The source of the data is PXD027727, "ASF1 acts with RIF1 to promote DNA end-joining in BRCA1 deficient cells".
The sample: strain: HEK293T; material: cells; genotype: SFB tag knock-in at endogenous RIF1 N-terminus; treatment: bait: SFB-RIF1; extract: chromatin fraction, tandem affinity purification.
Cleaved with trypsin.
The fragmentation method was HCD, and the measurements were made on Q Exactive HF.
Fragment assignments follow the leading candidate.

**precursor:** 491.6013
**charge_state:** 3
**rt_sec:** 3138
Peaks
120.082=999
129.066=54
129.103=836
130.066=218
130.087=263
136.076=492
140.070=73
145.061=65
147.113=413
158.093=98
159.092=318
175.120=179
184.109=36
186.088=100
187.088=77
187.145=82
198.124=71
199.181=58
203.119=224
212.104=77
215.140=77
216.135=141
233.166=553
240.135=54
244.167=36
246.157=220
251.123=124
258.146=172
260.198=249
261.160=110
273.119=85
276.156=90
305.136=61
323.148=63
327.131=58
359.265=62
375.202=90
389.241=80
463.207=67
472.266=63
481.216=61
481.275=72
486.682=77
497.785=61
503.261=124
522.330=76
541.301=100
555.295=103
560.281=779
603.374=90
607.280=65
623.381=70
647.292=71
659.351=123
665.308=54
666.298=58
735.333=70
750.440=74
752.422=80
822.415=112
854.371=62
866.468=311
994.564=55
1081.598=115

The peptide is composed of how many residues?
12 residues.

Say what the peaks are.
147.113 (y1 +K); 260.198 (y2 +L); 359.265 (y3 +V); 522.330 (y4 +Y); 623.381 (y5 +T); 752.422 (y6 +E); 866.468 (y7 +N); 994.564 (y8 +K); 497.785 (y8++); 1081.598 (y9 +S); 541.301 (y9++); 261.160 (b2 +LF); 129.103 (y1-H2O); 130.087 (y1-NH3); 233.166 (a2); 120.082 (Imm-F); 136.076 (Imm-Y)

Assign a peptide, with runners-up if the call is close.
  LFMSKNETYVLK | 99%
Further peaks fit a co-eluting peptide: NAHSATTWSGQYVGGAEAR (4+, m/z 491.48): 175.120 (y1); 186.088 (b2); 246.157 (y2); 323.148 (b3); 375.202 (y3); 481.216 (b5); 503.261 (y5); 560.281 (y6); 659.351 (y7); 822.415 (y8)